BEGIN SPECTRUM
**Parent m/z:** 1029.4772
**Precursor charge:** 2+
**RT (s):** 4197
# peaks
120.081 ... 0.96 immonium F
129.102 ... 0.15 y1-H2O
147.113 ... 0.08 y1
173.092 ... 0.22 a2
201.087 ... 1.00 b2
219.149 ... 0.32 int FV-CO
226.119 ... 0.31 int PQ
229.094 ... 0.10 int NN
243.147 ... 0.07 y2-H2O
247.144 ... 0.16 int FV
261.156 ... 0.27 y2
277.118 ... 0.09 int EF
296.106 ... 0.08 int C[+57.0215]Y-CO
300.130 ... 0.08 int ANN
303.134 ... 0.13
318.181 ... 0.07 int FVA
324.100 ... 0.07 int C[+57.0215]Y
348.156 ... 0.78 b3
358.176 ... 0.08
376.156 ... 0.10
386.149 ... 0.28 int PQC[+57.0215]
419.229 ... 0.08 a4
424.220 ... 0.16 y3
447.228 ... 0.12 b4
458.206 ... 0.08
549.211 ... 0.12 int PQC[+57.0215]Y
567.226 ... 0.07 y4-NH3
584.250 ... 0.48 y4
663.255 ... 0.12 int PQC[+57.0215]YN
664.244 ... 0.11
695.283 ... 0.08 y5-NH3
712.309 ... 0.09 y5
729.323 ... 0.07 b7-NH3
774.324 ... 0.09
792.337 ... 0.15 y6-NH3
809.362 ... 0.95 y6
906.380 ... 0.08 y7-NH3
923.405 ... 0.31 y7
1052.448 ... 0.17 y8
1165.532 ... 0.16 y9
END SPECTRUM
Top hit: AEFVANNFLENPQC[+57.0215]YNK
How sure: firm
PTMs: carbamidomethylation on C14
Elemental formula: C91H132N24O29S
Calculated monoisotopic mass: 2056.9313 Da
Precursor mass error: +4.2 ppm
Share of listed intensity explained: 93%
Cleavages seen: 12 of 16

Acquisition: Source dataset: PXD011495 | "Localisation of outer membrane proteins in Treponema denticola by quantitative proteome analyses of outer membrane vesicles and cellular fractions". The sample was sourced from Treponema denticola ATCC 35405. Experimental condition: strain: ATCC 35405. Protease: trypsin. For these measurements the instrument was Q Exactive and fragmentation was done by HCD.